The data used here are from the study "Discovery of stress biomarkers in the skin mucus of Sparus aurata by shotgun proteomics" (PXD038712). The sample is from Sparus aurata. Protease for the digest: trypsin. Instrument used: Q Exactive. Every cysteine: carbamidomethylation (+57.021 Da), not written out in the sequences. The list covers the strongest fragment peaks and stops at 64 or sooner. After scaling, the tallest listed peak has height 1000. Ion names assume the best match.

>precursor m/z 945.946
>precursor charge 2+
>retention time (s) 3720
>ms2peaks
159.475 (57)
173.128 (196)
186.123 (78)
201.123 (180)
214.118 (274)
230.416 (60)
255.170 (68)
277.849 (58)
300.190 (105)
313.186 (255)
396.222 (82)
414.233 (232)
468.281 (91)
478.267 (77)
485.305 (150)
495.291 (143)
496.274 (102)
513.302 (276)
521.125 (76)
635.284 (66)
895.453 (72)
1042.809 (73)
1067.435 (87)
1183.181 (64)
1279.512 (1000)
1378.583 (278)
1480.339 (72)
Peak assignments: y5 at 635.284; y9 at 1067.435; y11 +PD at 1279.512; y12 +V at 1378.583; b2 +SI at 201.123; b3 +V at 300.190; b4 +N at 414.233; b5 +V at 513.302; b4-H2O at 396.222; b5-H2O at 495.291; b5-NH3 at 496.274; a2 at 173.128; a5 at 485.305; internal-VN-CO at 186.123; internal-VN at 214.118; internal-VNV at 313.186
Call: SIVNVVPDSSEETEEEK
Match probability: 90%
Elemental formula: C78H127N19O35
Monoisotopic mass: 1889.8742 Da
Cleavages seen: 7 of 16
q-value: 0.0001
Protein's organism: Sparus aurata
Order not fixed by the main ion series: S1-I2, P7-D8, S9-E12, T13-K17